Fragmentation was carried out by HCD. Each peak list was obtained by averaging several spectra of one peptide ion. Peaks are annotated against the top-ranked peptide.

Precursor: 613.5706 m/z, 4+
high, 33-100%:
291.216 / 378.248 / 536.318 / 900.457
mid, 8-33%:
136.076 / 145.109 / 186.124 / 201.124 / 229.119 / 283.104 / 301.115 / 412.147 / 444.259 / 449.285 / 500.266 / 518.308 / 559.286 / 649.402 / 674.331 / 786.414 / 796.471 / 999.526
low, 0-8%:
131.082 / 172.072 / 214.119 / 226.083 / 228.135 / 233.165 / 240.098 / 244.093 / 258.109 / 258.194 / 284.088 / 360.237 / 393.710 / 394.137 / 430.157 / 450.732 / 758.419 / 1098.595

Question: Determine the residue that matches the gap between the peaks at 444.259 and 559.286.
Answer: Here the gap is 115.027, a match for aspartate (D) with its residue mass of 115.027.

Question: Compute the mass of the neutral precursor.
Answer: 2450.253 Da, which is the difference m/z − 1.00728 multiplied by 4.

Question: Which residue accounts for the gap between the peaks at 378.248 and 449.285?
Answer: Observed 71.037, residue mass 71.037, matched to alanine (A).

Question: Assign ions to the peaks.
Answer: 291.216 (y1+ +K[+144.1021]) | 378.248 (y2+ +S) | 449.285 (y3+ +A) | 536.318 (y4+ +S) | 649.402 (y5+ +I) | 796.471 (y6+ +F) | 258.194 (b1+ +[+144.1021]-L) | 444.259 (b3+ +GE) | 559.286 (b4+ +D) | 786.414 (b6+ +NI) | 900.457 (b7+ +N) | 999.526 (b8+ +V) | 1098.595 (b9+ +V) | 360.237 (y2-H2O+) | 518.308 (y4-H2O+) | 758.419 (a6+) | 172.072 (internal GN) | 186.124 (internal NV-CO) | 201.124 (internal IS) | 214.119 (internal NV) | 226.083 (internal NE-H2O) | 228.135 (internal NI) | 229.119 (internal VE) | 240.098 (internal EQ-H2O) | 244.093 (internal NE) | 258.109 (internal EQ) | 283.104 (internal EGN-H2O) | 301.115 (internal EGN) | 430.157 (internal EGNE) | 145.109 (intact tag)

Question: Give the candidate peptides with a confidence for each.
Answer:
1. [+144.1021]-LGEDNINVVEGNEQFISASK[+144.1021] 99%

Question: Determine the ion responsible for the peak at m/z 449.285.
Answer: The ion y3+ accounts for m/z 449.285: the last 3 residues (ASK), charge 1+.